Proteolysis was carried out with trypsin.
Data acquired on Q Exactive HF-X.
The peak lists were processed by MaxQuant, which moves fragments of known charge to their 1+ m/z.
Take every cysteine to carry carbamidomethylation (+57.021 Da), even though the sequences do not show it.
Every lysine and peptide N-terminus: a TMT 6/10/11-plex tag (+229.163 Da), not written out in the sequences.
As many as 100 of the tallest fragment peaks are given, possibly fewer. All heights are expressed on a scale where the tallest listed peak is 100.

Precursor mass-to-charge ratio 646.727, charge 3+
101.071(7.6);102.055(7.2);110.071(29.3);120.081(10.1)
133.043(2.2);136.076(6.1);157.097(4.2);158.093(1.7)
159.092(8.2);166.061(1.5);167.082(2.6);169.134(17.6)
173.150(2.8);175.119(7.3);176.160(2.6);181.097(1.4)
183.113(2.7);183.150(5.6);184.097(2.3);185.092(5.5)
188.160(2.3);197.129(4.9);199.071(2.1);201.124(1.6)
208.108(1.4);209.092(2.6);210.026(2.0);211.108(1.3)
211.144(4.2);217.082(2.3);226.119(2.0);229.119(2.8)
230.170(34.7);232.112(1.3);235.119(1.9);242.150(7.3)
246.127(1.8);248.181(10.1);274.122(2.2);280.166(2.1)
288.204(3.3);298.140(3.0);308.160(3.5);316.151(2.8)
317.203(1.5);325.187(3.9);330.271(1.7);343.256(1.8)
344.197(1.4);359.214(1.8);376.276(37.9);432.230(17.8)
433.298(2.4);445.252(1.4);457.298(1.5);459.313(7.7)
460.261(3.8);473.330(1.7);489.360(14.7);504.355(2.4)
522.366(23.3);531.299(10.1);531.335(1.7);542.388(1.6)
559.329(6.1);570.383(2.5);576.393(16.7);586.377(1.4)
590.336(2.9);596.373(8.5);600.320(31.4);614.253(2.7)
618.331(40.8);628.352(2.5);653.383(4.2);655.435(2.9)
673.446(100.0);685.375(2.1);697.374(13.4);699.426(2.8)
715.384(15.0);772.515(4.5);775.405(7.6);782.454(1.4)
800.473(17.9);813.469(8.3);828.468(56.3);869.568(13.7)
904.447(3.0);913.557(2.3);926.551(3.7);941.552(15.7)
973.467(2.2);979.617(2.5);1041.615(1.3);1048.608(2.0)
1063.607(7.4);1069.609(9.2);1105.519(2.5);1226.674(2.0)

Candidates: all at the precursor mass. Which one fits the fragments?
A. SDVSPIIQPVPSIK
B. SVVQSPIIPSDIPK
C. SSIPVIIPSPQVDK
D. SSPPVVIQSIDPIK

SDVSPIIQPVPSIK, candidate A.

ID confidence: 99%
Marked peaks: 101.07 -> Imm-Q | 157.10 -> internal SP-CO | 167.08 -> internal SP-H2O | 169.13 -> internal PV-CO | 183.11 -> internal SI-H2O | 183.15 -> internal PI-CO | 185.09 -> internal SP | 197.13 -> internal PV | 201.12 -> internal SI | 211.14 -> internal PI | 226.12 -> internal QP | 230.17 -> cleaved tag | 242.15 -> internal IQ | 317.20 -> b1 | 325.19 -> internal QPV | 376.28 -> y1 | 432.23 -> b2 | 489.36 -> y2 | 531.30 -> b3 | 576.39 -> y3 | 590.34 -> a4 | 600.32 -> b4-H2O | 618.33 -> b4 | 655.44 -> y4-H2O | 673.45 -> y4 | 697.37 -> b5-H2O | 715.38 -> b5 | 772.52 -> y5 | 800.47 -> a6 | 828.47 -> b6 | 869.57 -> y6 | 913.56 -> a7 | 941.55 -> b7 | 979.62 -> y7-H2O | 1041.62 -> a8 | 1069.61 -> b8